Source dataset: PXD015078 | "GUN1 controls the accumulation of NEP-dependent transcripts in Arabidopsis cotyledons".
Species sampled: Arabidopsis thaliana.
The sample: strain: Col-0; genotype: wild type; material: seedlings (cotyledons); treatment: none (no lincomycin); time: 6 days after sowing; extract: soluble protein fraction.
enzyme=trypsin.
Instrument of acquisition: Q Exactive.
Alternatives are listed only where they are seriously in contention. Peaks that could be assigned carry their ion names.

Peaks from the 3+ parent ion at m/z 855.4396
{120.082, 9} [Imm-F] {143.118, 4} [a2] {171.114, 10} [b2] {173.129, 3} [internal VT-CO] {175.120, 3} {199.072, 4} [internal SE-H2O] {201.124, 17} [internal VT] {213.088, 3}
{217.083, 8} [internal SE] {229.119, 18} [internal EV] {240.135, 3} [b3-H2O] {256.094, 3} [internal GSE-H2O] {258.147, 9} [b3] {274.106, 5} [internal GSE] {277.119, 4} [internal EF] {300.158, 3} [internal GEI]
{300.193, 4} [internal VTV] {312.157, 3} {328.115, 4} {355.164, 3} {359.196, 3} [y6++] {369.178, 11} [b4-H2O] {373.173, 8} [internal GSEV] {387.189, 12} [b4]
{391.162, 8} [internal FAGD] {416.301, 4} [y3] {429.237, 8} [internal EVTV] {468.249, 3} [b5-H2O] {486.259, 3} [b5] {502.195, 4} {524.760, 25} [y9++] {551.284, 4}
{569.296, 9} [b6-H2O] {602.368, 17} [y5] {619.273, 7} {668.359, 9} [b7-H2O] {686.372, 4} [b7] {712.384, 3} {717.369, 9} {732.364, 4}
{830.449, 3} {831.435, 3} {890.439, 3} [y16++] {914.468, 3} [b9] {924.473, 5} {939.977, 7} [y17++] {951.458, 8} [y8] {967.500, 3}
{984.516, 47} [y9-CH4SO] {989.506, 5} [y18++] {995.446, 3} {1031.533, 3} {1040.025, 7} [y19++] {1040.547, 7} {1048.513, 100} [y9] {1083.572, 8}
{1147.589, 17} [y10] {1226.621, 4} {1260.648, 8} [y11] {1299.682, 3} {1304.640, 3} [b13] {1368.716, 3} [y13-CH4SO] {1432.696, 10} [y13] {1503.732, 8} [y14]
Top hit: LGSEVTVVEFAGDIVPSM[+15.9949]DGEIRK (0.99)
Mods: oxidation on M18
Calculated monoisotopic mass: 2563.2840 Da
Error: +5.1 ppm
Matched intensity: 84%
Backbone bonds with an ion: 17 of 23
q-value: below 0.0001
Species: Arabidopsis thaliana
Neutral mass: 2563.297 Da